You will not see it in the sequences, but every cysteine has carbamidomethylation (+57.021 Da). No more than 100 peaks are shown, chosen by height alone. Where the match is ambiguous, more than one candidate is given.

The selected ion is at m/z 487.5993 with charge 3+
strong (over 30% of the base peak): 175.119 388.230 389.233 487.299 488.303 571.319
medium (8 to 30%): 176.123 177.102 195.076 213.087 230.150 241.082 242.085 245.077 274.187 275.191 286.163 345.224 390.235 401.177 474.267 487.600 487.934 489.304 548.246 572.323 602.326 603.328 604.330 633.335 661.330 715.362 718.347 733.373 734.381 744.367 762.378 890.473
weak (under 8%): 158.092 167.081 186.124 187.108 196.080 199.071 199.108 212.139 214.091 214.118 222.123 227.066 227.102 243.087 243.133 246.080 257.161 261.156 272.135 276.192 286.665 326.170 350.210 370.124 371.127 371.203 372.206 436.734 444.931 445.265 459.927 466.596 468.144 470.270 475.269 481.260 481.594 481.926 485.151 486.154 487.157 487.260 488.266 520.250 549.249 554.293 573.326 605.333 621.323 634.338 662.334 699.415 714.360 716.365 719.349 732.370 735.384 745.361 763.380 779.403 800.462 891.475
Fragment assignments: 175.119 -> y1, 345.224 -> y3, 474.267 -> y4, 571.319 -> y5, 286.163 -> y5++, 699.415 -> y6, 350.210 -> y6++, 800.462 -> y7, 272.135 -> b2, 401.177 -> b3, 548.246 -> b4, 661.330 -> b5, 762.378 -> b6, 890.473 -> b7, 158.092 -> y1-NH3, 554.293 -> y5-NH3, 744.367 -> b6-H2O, 436.734 -> b7-H2O++, 520.250 -> a4, 633.335 -> a5, 734.381 -> a6, 487.600 -> p+++, 326.170 -> int PEV, 176.123 -> y1 isotope, 286.665 -> y5++ isotope, 475.269 -> y4 isotope, 487.934 -> p+++ isotope, 488.266 -> p+++ 2nd isotope, 549.249 -> b4 isotope, 572.323 -> y5 isotope, 573.326 -> y5 2nd isotope, 634.338 -> a5 isotope, 662.334 -> b5 isotope, 735.384 -> a6 isotope, 763.380 -> b6 isotope, 891.475 -> b7 isotope
Interpretation: RDEFLTKPEVAR
Assignment confidence: fairly high, 95%
Mods: none
Formula: C64H105N19O20
Calculated mass: 1459.7783 Da
Precursor mass error: -1.5 ppm
Matched intensity: 40%
Protein's organism: Homo sapiens

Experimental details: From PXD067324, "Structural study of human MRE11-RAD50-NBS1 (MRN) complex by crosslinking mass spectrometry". Sample organism: Homo sapiens. Crosslinking mass spectrometry of purified recombinant human MRE11-RAD50-NBS1 (MRN) complex bound to DNA in the presence of ATM, to support cryo-EM structural models of DNA end sensing. One crosslinked gel sample was injected twice with two stepped collision energy settings. Sample conditions: material: purified recombinant MRN complex with ATM and DNA; strain: Expi293F (expression host); treatment: BS3 crosslinking with 80 bp dsDNA, ATP and ATM; extract: in-gel trypsin digest. Protease used: trypsin. The data come from Orbitrap Exploris 480. The software merged each recognised isotope cluster into one peak at charge 1.